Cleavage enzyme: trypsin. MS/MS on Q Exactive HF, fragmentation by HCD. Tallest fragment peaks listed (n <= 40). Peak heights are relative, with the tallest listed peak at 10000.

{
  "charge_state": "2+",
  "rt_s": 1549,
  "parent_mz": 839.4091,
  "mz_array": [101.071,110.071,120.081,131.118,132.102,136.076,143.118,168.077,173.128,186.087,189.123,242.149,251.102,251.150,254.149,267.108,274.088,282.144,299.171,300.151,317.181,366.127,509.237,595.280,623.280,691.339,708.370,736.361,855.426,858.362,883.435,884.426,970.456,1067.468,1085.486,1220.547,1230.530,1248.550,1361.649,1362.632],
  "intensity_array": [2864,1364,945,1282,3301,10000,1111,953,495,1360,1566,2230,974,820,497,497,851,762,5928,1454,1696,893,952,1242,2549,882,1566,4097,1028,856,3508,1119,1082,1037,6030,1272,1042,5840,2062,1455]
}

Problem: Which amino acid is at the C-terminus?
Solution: L/I (leucine or isoleucine).

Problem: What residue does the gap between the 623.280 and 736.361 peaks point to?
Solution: Spacing 113.081 -> leucine or isoleucine (L/I), residue mass 113.084.

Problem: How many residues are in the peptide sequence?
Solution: Peptide length = 15 residues.

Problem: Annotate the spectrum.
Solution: 132.102 y1 +L, 189.123 y2 +G, 317.181 y3 +Q, 623.280 b6, 736.361 b7 +L, 883.435 b8 +F, 970.456 b9 +S, 1085.486 b10 +D, 1248.550 b11 +Y, 299.171 y3-H2O, 300.151 y3-NH3, 1067.468 b10-H2O, 1230.530 b11-H2O, 595.280 a6, 708.370 a7, 186.087 internal QG, 242.149 internal LQ, 251.150 internal HL, 267.108 internal EH, 366.127 internal SDY, 509.237 internal IEEH, 101.071 Imm-Q, 110.071 Imm-H, 120.081 Imm-F, 136.076 Imm-Y

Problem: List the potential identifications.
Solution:
1. GGIEEHLFSDYLQGL (confidence 99%)

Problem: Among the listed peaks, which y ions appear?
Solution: y1, y2 and y3.

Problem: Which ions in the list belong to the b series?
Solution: b6, b7, b8, b9, b10 and b11.